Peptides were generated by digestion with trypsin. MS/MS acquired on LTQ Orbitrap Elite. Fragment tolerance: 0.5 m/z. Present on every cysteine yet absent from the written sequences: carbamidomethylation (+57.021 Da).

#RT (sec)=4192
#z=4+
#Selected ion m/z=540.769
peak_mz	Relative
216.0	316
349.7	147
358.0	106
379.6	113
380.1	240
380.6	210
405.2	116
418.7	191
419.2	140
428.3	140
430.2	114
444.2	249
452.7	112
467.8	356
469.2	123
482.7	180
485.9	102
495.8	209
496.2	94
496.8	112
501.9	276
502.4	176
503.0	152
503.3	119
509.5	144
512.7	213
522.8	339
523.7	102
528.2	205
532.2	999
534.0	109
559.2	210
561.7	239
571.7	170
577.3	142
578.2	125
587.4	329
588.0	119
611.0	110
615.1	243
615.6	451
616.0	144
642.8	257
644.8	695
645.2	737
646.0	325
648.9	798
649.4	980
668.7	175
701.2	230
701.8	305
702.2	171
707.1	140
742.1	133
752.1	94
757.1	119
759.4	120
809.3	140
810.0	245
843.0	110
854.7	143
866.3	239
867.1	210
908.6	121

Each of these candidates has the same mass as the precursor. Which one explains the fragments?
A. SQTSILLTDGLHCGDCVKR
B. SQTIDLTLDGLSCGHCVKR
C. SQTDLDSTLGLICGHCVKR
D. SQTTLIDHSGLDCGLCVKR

B: SQTIDLTLDGLSCGHCVKR. For the b and y ions, the match counts are 4 for A, 15 for B, 6 for C and 9 for D.

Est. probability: 99%
Annotation: 649.4 (y17+++) | 645.2 (y11++) | 615.6 (y16+++) | 522.8 (b10++) | 587.4 (y10++) | 216.0 (b2+) | 701.8 (y12++) | 759.4 (b7+) | 430.2 (b4+) | 752.1 (y13++)